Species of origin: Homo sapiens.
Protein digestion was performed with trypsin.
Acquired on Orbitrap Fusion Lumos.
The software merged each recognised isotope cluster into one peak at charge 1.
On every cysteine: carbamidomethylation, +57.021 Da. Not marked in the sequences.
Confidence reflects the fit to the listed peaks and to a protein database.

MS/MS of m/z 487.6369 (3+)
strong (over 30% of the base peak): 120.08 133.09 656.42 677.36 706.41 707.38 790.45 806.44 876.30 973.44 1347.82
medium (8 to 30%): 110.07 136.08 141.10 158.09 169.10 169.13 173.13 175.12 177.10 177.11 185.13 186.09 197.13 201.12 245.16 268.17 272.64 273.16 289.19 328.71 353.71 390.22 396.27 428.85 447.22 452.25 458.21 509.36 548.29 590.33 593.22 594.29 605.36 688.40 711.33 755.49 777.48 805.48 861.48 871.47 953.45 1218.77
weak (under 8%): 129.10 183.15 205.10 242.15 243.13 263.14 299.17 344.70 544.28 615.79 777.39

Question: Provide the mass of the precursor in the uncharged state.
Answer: Applying (m/z − 1.00728) × 3 yields 1459.889 Da.

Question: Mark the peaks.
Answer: 396.27 (y3), 509.36 (y4), 656.42 (y5), 328.71 (y5^2+), 755.49 (y6), 1218.77 (y10), 1347.82 (y11), 243.13 (b2), 605.36 (b5), 706.41 (b6), 353.71 (b6^2+), 805.48 (b7), 688.40 (b6-18), 344.70 (b6-18^2+), 777.48 (a7), 120.08 (immonium F)

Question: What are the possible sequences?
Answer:
1) IER(+10.01)PVTVFLQLK(+8.01) 99%

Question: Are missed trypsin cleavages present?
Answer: Missed sites: 0.

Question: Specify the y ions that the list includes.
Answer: y3, y4, y5, y6, y10 and y11.